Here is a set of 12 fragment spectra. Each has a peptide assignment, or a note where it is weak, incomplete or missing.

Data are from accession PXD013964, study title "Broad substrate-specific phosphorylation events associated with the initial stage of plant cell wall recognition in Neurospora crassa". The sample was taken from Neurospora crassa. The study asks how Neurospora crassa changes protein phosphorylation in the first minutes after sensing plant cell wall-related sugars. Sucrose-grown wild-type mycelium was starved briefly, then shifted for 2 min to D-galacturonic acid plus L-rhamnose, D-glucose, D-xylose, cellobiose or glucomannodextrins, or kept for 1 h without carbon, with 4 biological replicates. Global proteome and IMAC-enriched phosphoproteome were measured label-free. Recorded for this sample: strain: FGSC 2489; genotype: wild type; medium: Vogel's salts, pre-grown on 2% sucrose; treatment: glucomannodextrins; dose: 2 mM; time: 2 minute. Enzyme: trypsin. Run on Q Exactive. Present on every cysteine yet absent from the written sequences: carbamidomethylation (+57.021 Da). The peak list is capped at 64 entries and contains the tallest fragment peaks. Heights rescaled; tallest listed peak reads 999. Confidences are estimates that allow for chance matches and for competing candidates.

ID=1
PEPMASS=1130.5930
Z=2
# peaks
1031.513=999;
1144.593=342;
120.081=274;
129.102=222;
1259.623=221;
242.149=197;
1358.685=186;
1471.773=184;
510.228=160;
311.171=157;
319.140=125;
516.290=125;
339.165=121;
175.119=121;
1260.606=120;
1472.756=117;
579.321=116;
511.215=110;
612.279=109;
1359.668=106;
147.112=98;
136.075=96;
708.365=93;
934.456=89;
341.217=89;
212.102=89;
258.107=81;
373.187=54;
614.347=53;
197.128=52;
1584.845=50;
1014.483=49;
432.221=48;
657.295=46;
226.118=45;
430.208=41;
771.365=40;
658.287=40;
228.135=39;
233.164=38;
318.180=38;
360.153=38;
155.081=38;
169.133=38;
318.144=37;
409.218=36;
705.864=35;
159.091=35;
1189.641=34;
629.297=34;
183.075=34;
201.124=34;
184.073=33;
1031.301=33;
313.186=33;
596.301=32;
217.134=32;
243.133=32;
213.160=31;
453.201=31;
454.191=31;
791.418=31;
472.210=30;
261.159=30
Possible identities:
#1 EAGVNGFIIVDLPPEEAVSFR selected as M+1: confident, 98%
Mods: none; Calculated mass: 2258.1583 Da; Explained intensity: 62%; Order not fixed by the main ion series: E1-G3, V4-F7, P14-E15, A17-V18, S19-F20
Ions assigned:
* 1031.513 = y9+
* 1144.593 = y10+
* 120.081 = immonium F
* 1259.623 = y11+
* 1358.685 = y12+
* 1471.773 = y13+
* 510.228 = b6-H2O+
* 319.140 = internal-NGF
* 339.165 = b4-H2O+
* 175.119 = y1+
* 579.321 = y5+
* 511.215 = b6-NH3+
* 708.365 = y6+
* 934.456 = y8+
* 258.107 = b3+
* 1584.845 = y14+
* 1014.483 = y9-NH3+
* 432.221 = internal-NGFI
* 657.295 = b7-H2O+
* 771.365 = b8-NH3+
* 658.287 = b7-NH3+
* 228.135 = internal-AGV
* 233.164 = internal-FI-CO
* 318.180 = internal-GFI
* 409.218 = y3+
* 183.075 = b2-H2O+
* 213.160 = internal-IV
* 453.201 = b5-H2O+
* 454.191 = b5-NH3+
* 261.159 = internal-FI

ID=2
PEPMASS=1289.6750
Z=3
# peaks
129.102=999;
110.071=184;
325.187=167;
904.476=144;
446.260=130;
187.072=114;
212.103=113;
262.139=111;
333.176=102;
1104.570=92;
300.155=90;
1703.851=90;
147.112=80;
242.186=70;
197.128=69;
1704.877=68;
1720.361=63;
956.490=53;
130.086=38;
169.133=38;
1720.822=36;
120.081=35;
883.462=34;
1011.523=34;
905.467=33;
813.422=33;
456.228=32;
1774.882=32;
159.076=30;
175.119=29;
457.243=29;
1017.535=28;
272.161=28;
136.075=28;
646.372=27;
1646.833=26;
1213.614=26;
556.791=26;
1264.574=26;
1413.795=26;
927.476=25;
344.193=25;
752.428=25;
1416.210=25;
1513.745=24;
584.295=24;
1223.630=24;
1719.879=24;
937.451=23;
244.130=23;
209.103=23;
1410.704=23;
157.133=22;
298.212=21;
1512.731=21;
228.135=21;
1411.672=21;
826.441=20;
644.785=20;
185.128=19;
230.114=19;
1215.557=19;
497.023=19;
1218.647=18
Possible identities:
#1 DAIKPNLMQTLEGTPVFVHAGPFANISIGNSSILADK selected as M+1: likely, 70%
#2 DAIKPNLMQTLEGTPVFVHAGPFAN[Deamidated]ISIGNSSILADK: unlikely, 15%
Ions assigned (best match):
* 129.102 = y1-H2O+
* 110.071 = immonium H
* 325.187 = internal-PNL
* 904.476 = y9+
* 446.260 = y4+
* 187.072 = b2+
* 262.139 = y2+
* 333.176 = y3+
* 1104.570 = y11+
* 300.155 = b3+
* 147.112 = y1+
* 956.490 = y19++
* 130.086 = y1-NH3+
* 120.081 = immonium F
* 883.462 = b8+
* 1011.523 = b9+
* 456.228 = internal-PNLM
* 159.076 = a2+
* 272.161 = a3+
* 646.372 = y6+
* 556.791 = b10++
* 344.193 = internal-PVF
* 752.428 = b7+
* 1416.210 = b27-H2O++
* 1223.630 = b23-H2O++
* 1719.879 = y33++
* 244.130 = y2-H2O+
* 298.212 = internal-ILA

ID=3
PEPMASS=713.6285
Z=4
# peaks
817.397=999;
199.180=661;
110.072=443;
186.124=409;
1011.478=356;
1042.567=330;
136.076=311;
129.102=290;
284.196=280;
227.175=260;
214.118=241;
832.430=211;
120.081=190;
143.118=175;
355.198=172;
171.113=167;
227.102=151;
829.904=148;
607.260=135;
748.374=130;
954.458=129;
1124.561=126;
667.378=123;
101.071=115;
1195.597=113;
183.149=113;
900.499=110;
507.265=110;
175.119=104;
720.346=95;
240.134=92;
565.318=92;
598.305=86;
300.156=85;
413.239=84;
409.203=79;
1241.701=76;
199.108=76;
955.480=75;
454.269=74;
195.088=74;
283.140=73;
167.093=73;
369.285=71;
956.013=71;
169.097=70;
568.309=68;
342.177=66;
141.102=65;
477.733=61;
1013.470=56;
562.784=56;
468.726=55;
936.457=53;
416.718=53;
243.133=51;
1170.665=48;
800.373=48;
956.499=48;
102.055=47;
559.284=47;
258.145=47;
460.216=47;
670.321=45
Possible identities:
#1 ILGLEPEKVNVYGGSVAIGHPLGCSGAR selected as M+1: probable, 85%
Mods: only the fixed ones; Calculated mass: 2849.4858 Da; Explained intensity: 73%; Order not fixed by the main ion series: L4-V9, N10-V11, G13-V16, G23-A27
Ions assigned:
* 817.397 = y8+
* 199.180 = a2+
* 110.072 = immonium H
* 186.124 = internal-VN-CO
* 1011.478 = y10+
* 136.076 = immonium Y
* 284.196 = b3+
* 227.175 = b2+
* 214.118 = internal-VN
* 143.118 = internal-LG-CO
* 355.198 = internal-PEK
* 171.113 = internal-LG
* 227.102 = internal-EP
* 829.904 = y17++
* 607.260 = y6+
* 748.374 = y16++
* 954.458 = y9+
* 1124.561 = y11+
* 667.378 = internal-PEKVNV
* 1195.597 = y12+
* 175.119 = y1+
* 720.346 = y7+
* 240.134 = internal-EK-H2O
* 598.305 = y12++
* 300.156 = internal-GLE
* 413.239 = internal-LGLE
* 409.203 = y8++
* 199.108 = internal-EP-CO
* 195.088 = internal-GH
* 167.093 = internal-GH-CO
* 568.309 = internal-PEKVN
* 477.733 = y9++
* 562.784 = y11++
* 468.726 = y9-H2O++
* 936.457 = y19++
* 243.133 = internal-LE
* 800.373 = y8-NH3+
* 102.055 = immonium E
* 258.145 = internal-EK

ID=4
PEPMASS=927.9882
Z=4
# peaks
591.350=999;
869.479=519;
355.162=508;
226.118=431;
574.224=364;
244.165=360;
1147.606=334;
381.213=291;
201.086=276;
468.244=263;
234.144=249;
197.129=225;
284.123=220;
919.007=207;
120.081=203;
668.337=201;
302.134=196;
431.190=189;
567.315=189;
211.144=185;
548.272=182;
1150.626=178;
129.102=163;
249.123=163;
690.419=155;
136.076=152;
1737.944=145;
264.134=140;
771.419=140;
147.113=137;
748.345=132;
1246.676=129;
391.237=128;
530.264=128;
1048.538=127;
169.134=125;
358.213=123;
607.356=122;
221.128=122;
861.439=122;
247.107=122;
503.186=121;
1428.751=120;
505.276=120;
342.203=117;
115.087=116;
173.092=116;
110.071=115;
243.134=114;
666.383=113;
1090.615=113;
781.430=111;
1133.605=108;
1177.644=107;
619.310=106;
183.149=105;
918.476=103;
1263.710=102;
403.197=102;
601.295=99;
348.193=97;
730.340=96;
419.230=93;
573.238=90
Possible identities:
#1 AETFVAEIAGNSNPQELVVPVIGGHSGETIVPLFSK selected as M+2: possible, 55%
#2 AETFVAEIAGNSN[Deamidated]PQELVVPVIGGHSGETIVPLFSK selected as M+1: unlikely, 15%
#3 AETFVAEIAGN[Deamidated]SNPQELVVPVIGGHSGETIVPLFSK selected as M+1: unlikely, 15%
Ions assigned (best match):
* 591.350 = y5+
* 869.479 = y17++
* 355.162 = internal-PQE
* 226.118 = internal-PQ
* 381.213 = y3+
* 201.086 = b2+
* 468.244 = internal-PQEL
* 234.144 = y2+
* 197.129 = internal-VP
* 284.123 = b3-H2O+
* 919.007 = y18++
* 120.081 = immonium F
* 302.134 = b3+
* 431.190 = b4-H2O+
* 567.315 = internal-PQELV
* 211.144 = internal-PL
* 548.272 = b5+
* 129.102 = y1-H2O+
* 249.123 = internal-TF
* 690.419 = y6+
* 1737.944 = y17+
* 771.419 = y15++
* 147.113 = y1+
* 748.345 = b7+
* 530.264 = b5-H2O+
* 169.134 = internal-VP-CO
* 358.213 = internal-PLF
* 221.128 = internal-TF-CO
* 861.439 = b8+
* 1428.751 = y14+
* 342.203 = internal-ELV
* 173.092 = a2+
* 110.071 = immonium H
* 243.134 = internal-EI
* 666.383 = internal-PQELVV
* 1090.615 = y10+
* 1177.644 = y11+
* 619.310 = b6+
* 183.149 = internal-PL-CO
* 601.295 = b6-H2O+
* 348.193 = internal-TFV
* 730.340 = b7-H2O+
* 419.230 = internal-TFVA

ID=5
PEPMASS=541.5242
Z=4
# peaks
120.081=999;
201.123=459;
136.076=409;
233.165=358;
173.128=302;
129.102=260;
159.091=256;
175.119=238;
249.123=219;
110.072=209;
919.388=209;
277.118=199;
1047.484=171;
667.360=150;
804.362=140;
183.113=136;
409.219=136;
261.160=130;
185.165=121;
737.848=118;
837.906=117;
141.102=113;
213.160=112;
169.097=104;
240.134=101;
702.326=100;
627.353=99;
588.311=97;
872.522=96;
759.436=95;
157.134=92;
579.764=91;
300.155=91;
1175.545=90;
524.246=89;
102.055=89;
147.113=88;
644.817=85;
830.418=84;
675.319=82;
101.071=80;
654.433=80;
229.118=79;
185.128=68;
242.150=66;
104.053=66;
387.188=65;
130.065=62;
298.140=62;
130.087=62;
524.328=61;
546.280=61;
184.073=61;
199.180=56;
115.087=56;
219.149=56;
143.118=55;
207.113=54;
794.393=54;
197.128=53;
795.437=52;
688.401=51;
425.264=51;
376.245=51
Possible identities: no peptide assigned

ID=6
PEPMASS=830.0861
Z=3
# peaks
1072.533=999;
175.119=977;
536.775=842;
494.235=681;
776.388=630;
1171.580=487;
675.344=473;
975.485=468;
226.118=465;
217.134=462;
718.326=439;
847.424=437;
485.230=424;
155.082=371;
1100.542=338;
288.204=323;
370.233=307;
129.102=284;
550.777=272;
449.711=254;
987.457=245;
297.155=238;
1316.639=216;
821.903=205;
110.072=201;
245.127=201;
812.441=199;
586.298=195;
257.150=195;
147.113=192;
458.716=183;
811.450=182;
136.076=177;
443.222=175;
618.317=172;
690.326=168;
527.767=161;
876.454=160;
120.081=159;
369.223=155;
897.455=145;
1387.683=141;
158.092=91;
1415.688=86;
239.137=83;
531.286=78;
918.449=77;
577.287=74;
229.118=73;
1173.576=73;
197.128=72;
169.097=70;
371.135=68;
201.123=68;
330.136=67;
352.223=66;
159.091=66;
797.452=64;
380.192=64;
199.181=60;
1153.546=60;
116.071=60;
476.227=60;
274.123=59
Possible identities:
#1 VETHNHPTAIAPFPGAATGSGGEIR selected as M+1: confident, 99%
Mods: none; Calculated mass: 2486.2302 Da; Explained intensity: 80%; Order not fixed by the main ion series: V1-E2, T3-H6, P7-T8, P12-F13, G21-E23
Ions assigned:
* 1072.533 = y12+
* 175.119 = y1+
* 536.775 = y12++
* 494.235 = b9++
* 776.388 = y8+
* 1171.580 = b11+
* 675.344 = y7+
* 975.485 = y11+
* 226.118 = internal-PGA
* 217.134 = internal-PF-CO
* 718.326 = b6+
* 847.424 = y9+
* 485.230 = b9-H2O++
* 155.082 = internal-PG
* 1100.542 = b10+
* 288.204 = y2+
* 550.777 = b10++
* 449.711 = b8-H2O++
* 987.457 = b9+
* 297.155 = internal-PGAA
* 1316.639 = y14+
* 110.072 = immonium H
* 245.127 = internal-PF
* 586.298 = b11++
* 458.716 = b8++
* 618.317 = y6+
* 690.326 = a6+
* 527.767 = y12-H2O++
* 876.454 = y19-H2O++
* 120.081 = immonium F
* 1387.683 = y15+
* 158.092 = y1-NH3+
* 1415.688 = b13+
* 531.286 = y5+
* 918.449 = y10+
* 577.287 = b11-H2O++
* 229.118 = b2+
* 169.097 = internal-AP
* 201.123 = a2+
* 380.192 = y8-NH3++

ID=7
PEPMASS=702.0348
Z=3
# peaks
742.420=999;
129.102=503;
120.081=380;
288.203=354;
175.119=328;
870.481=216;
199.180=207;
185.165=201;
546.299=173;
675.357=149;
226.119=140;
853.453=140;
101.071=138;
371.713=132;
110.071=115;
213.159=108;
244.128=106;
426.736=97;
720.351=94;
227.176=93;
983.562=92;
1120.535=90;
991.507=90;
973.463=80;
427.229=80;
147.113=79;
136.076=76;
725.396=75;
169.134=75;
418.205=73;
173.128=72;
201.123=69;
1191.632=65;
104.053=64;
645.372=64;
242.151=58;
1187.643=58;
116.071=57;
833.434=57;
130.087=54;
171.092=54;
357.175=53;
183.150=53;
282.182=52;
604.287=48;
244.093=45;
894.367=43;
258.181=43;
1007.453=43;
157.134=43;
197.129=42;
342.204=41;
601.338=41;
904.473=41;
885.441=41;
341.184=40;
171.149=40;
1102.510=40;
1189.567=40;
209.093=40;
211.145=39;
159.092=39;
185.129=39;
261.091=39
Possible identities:
#1 ILDKMEADGFIQPVKQDR selected as M+1: confident, 99%
Mods: none; Calculated mass: 2102.0830 Da; Explained intensity: 58%; Order not fixed by the main ion series: K4-M5, E6-D8, Q16-D17
Ions assigned:
* 742.420 = y6+
* 120.081 = immonium F
* 175.119 = y1+
* 870.481 = y7+
* 199.180 = a2+
* 546.299 = y4+
* 226.119 = internal-QP
* 853.453 = y7-NH3+
* 101.071 = immonium Q
* 371.713 = y6++
* 244.128 = internal-DK
* 426.736 = y7-H2O++
* 227.176 = b2+
* 983.562 = y8+
* 1120.535 = b10+
* 973.463 = b9+
* 427.229 = y7-NH3++
* 725.396 = y6-NH3+
* 169.134 = internal-PV-CO
* 418.205 = y3+
* 104.053 = immonium M
* 645.372 = y5+
* 242.151 = internal-IQ
* 1187.643 = y10+
* 244.093 = internal-QD
* 197.129 = internal-PV
* 342.204 = b3+
* 601.338 = b5+
* 261.091 = internal-ME

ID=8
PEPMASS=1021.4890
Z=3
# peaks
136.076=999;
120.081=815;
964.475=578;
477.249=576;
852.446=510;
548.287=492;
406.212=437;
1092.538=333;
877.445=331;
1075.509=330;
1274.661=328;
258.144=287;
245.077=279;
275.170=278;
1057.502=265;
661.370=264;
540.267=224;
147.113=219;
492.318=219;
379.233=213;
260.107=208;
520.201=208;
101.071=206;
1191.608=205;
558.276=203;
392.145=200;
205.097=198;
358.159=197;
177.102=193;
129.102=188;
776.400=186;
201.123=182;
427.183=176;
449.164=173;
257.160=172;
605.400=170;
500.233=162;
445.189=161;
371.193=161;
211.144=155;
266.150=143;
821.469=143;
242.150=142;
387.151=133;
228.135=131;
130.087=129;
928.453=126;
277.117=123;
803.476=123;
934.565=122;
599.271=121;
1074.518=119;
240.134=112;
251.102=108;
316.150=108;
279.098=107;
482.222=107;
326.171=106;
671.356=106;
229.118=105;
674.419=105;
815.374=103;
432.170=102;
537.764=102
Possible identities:
#1 ISLDELQEEIAGFEDYVQSTDIAAM[Oxidation]QK selected as M+3: probable, 85%
Mods: oxidation on M25; Calculated mass: 3058.4329 Da; Explained intensity: 42%; Order not fixed by the main ion series: I1-S2, L3-E5, Q7-E8, I10-M25
Ions assigned:
* 136.076 = immonium Y
* 120.081 = immonium F
* 258.144 = y2-NH3+
* 275.170 = y2+
* 1057.502 = b9+
* 540.267 = b5-H2O+
* 147.113 = y1+
* 101.071 = immonium Q
* 558.276 = b5+
* 392.145 = internal-FED
* 358.159 = internal-LDE
* 129.102 = y1-H2O+
* 201.123 = b2+
* 449.164 = internal-GFED
* 257.160 = y2-H2O+
* 500.233 = internal-ELQE
* 445.189 = internal-SLDE
* 371.193 = internal-ELQ
* 242.150 = internal-IAG
* 387.151 = internal-QEE
* 130.087 = y1-NH3+
* 928.453 = b8+
* 316.150 = internal-SLD
* 482.222 = y9-NH3++
* 671.356 = b6+
* 432.170 = internal-QSTD

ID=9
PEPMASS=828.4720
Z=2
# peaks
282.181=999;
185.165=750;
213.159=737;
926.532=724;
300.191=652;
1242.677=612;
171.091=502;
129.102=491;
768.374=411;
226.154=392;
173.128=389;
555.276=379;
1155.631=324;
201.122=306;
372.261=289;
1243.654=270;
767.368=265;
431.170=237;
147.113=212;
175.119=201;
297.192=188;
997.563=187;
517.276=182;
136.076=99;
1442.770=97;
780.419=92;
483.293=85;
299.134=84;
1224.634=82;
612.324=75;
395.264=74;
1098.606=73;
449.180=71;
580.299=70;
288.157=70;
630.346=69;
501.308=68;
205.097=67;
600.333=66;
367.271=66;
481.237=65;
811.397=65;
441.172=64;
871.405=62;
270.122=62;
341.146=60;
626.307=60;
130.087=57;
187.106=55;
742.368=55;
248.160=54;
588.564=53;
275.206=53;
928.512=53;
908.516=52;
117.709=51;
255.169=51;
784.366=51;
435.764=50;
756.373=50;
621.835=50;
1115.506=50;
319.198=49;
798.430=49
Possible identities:
#1 VLSISGTAPAKEEPKK selected as M+1: confident, 99%
Mods: none; Calculated mass: 1653.9301 Da; Explained intensity: 69%; Order not fixed by the main ion series: V1-L2, P9-K11
Ions assigned:
* 282.181 = b3-H2O+
* 185.165 = a2+
* 213.159 = b2+
* 926.532 = y8+
* 300.191 = b3+
* 1242.677 = y12+
* 129.102 = y1-H2O+
* 226.154 = internal-PK
* 173.128 = internal-LS-CO
* 555.276 = internal-PAKEE
* 1155.631 = y11+
* 201.122 = internal-LS
* 372.261 = y3+
* 147.113 = y1+
* 297.192 = internal-PAK
* 997.563 = y9+
* 1442.770 = y14+
* 483.293 = y4-H2O+
* 1224.634 = y12-H2O+
* 612.324 = y5-H2O+
* 395.264 = b4-H2O+
* 1098.606 = y10+
* 288.157 = internal-SIS
* 630.346 = y5+
* 501.308 = y4+
* 130.087 = y1-NH3+
* 275.206 = y2+
* 908.516 = y8-H2O+
* 621.835 = y12++

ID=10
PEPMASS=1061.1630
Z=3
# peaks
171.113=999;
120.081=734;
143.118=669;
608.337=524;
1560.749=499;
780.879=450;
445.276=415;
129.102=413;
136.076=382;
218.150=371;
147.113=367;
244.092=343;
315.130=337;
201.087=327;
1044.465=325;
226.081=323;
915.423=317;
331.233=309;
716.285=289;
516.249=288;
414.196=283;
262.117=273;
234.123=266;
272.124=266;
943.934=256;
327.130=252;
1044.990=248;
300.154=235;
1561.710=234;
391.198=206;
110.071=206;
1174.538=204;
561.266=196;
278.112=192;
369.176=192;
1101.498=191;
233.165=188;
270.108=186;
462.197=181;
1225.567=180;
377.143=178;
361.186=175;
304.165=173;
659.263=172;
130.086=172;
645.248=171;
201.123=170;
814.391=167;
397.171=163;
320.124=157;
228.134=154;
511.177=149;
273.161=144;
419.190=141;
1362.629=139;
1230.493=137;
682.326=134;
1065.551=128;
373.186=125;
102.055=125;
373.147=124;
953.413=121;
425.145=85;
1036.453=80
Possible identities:
#1 VAENFDGVFISNGPGDPTHCQETVYNLAK selected as M+2: probable, 90%
#2 VAENFDGVFISN[Deamidated]GPGDPTHCQETVYNLAK selected as M+1: unlikely, 10%
Mods: only the fixed ones; Calculated mass: 3178.4666 Da; Explained intensity: 82%; Order not fixed by the main ion series: V1-A2, D6-V8, F9-I10, S11-N12, P14-D16, P17-T18, Q21-V24
Ions assigned (best match):
* 171.113 = b2+
* 120.081 = immonium F
* 143.118 = a2+
* 608.337 = y5+
* 1560.749 = y13+
* 780.879 = y13++
* 445.276 = y4+
* 129.102 = y1-H2O+
* 136.076 = immonium Y
* 218.150 = y2+
* 147.113 = y1+
* 244.092 = internal-EN
* 315.130 = internal-AEN
* 201.087 = internal-AE
* 1044.465 = y19++
* 226.081 = internal-EN-H2O
* 915.423 = y16++
* 331.233 = y3+
* 716.285 = b7-NH3+
* 414.196 = b4+
* 262.117 = internal-NF
* 234.123 = internal-NF-CO
* 272.124 = internal-DGV
* 943.934 = y17++
* 327.130 = internal-GPGD
* 300.154 = b3+
* 391.198 = internal-YNL
* 110.071 = immonium H
* 1174.538 = y21++
* 561.266 = b5+
* 278.112 = internal-YN
* 270.108 = internal-PGD
* 462.197 = internal-AENF
* 1225.567 = y10+
* 377.143 = internal-NFD
* 304.165 = internal-GVF
* 659.263 = b6-NH3+
* 130.086 = y1-NH3+
* 201.123 = y2-NH3+
* 397.171 = b4-NH3+
* 320.124 = internal-FDG
* 228.134 = internal-NL
* 419.190 = internal-FDGV
* 1362.629 = y11+
* 1065.551 = y9+
* 102.055 = immonium E

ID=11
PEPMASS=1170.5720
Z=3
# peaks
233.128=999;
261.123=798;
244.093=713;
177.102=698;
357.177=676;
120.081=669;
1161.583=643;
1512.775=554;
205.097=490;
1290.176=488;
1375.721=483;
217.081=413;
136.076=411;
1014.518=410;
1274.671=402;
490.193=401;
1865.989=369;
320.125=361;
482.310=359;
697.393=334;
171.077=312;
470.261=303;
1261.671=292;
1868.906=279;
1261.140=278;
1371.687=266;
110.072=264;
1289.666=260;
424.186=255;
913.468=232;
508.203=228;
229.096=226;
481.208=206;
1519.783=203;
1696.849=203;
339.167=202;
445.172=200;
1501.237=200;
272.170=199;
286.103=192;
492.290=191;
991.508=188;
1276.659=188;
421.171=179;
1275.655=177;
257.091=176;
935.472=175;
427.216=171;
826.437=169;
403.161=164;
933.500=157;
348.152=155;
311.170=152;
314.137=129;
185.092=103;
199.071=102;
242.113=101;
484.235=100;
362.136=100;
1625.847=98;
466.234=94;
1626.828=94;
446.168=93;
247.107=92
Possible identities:
#1 GFDTSPYYGPSEILLGDALHTLFTSETNPLPR selected as M+1: confident, 99%
Mods: none; Calculated mass: 3507.7198 Da; Explained intensity: 71%; Order not fixed by the main ion series: G1-F2, P6-Y8, G9-L14, L15-A18, T27-N28, P29-L30, P31-R32
Ions assigned:
* 233.128 = internal-PY-CO
* 261.123 = internal-PY
* 244.093 = internal-GDA
* 177.102 = a2+
* 357.177 = internal-LGDA
* 120.081 = immonium F
* 1161.583 = y10+
* 1512.775 = y13+
* 205.097 = b2+
* 1290.176 = y24++ isotope
* 1375.721 = y12+
* 217.081 = internal-DT
* 136.076 = immonium Y
* 1014.518 = y9+
* 1274.671 = y11+
* 490.193 = b5-H2O+
* 320.125 = b3+
* 482.310 = y4+
* 697.393 = y6+
* 110.072 = immonium H
* 1289.666 = y24++
* 424.186 = internal-PYY
* 913.468 = y8+
* 508.203 = b5+
* 481.208 = internal-PYYG
* 272.170 = y2+
* 991.508 = y18++
* 421.171 = b4+
* 427.216 = internal-PSEI
* 826.437 = y7+
* 403.161 = b4-H2O+
* 348.152 = internal-SPY
* 185.092 = internal-SP
* 199.071 = internal-DT-H2O
* 242.113 = internal-GPS
* 1625.847 = y14+

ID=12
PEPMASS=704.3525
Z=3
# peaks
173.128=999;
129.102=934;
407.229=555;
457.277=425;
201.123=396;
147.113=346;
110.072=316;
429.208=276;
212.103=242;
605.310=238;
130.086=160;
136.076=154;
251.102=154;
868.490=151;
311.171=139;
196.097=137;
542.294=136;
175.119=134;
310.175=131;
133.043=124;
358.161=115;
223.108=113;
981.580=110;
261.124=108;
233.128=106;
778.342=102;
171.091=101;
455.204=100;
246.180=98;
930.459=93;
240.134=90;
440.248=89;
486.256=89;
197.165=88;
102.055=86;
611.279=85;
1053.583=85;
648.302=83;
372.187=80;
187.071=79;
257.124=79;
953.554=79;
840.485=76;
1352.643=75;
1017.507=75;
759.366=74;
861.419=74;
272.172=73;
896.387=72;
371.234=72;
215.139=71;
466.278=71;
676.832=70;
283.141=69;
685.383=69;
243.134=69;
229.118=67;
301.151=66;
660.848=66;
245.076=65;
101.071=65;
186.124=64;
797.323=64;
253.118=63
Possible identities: not identified